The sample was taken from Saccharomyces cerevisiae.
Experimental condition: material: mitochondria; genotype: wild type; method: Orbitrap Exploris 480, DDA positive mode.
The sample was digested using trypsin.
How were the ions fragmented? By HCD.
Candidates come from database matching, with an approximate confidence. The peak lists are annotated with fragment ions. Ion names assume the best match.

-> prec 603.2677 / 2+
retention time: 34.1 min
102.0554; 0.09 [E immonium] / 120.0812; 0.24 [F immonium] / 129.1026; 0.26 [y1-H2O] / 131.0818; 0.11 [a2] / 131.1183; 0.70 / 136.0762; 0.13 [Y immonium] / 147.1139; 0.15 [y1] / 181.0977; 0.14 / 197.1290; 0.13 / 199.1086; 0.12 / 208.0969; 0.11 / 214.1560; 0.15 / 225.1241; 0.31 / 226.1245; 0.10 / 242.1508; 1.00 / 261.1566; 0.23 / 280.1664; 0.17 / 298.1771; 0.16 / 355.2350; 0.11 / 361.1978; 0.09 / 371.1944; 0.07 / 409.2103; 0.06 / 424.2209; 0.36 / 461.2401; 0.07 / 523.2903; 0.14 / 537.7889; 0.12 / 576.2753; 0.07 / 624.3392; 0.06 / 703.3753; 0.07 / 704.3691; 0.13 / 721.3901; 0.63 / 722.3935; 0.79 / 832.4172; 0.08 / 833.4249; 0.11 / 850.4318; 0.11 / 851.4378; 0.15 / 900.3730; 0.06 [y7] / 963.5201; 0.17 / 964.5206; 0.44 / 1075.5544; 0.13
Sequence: SAFSNMEEYK
Match probability: 0.60
Measured neutral mass: 1204.521 Da